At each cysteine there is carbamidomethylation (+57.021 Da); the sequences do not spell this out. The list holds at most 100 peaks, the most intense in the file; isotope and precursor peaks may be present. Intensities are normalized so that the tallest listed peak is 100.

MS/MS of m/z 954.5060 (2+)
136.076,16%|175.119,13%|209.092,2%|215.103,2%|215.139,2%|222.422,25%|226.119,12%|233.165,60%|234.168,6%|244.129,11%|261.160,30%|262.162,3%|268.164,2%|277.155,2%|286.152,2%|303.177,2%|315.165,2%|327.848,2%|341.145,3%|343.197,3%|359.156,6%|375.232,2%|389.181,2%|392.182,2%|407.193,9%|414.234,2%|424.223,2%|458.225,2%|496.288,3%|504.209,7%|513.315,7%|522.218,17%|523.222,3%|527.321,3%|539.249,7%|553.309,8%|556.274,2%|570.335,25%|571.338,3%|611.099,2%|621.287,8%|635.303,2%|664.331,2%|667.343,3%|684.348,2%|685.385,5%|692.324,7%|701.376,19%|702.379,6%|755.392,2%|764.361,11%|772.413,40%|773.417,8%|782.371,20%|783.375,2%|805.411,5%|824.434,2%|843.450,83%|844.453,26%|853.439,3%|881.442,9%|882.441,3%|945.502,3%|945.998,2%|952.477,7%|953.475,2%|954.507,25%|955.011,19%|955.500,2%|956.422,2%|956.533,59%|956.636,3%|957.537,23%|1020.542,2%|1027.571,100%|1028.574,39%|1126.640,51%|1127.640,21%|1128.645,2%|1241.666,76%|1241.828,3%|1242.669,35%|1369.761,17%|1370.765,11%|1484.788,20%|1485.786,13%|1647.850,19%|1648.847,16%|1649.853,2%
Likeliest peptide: FIYDKDVAIAAMGPIQR (high, 99%)
Calculated monoisotopic mass: 1906.9975 Da; Precursor error: -0.0 ppm; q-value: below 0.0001; Protein: Mitochondrial-processing peptidase subunit beta (KK1_030138, A0A151S069); Protein's organism: Cajanus cajan; Measured neutral mass: 1906.997 Da
Peaks accounted for:
y1 175.119
y2 303.177
y4 513.315
y5 570.335
y6 701.376
y7 772.413
y8 843.450
y9 956.533
y10 1027.571
y11 1126.640
y12 1241.666
y13 1369.761
y13(2+) 685.385
y14 1484.788
y15 1647.850
y15(2+) 824.434
b2 261.160
b3 424.223
b4 539.249
b5 667.343
b6 782.371
b7 881.442
b8 952.477
y2-NH3 286.152
y4-NH3 496.288
y5-NH3 553.309
y6-NH3 684.348
y7-NH3 755.392
b6-H2O 764.361
a2 233.165
a7 853.439
p-H2O(2+) 945.502
p(2+) 954.507
int. DV 215.103
int. DK 244.129
int. GPI 268.164
int. IY 277.155
int. KDV 343.197
int. DKD 359.156
int. IYD 392.182
int. YDK 407.193
int. KDVA 414.234
int. DKDV 458.225
int. YDKD 522.218
Imm-Y 136.076
a2 isotope 234.168
b2 isotope 262.162
int. YDKD isotope 523.222
y5 isotope 571.338
y6 isotope 702.379
y7 isotope 773.417
b6 isotope 783.375
y8 isotope 844.453
b7 isotope 882.441
p-H2O(2+) isotope 945.998
b8 isotope 953.475
p(2+) isotope 955.011
y9 isotope 957.537
y10 isotope 1028.574
y11 isotope 1127.640
y11 2nd isotope 1128.645
y12 isotope 1242.669
y13 isotope 1370.765
y14 isotope 1485.786
y15 isotope 1648.847
y15 2nd isotope 1649.853

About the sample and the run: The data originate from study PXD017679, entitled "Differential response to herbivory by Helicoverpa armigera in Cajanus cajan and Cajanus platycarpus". The sample was taken from Cajanus cajan. Experimental condition: material: leaf. Digestion: trypsin. Spectra were acquired on Q Exactive HF.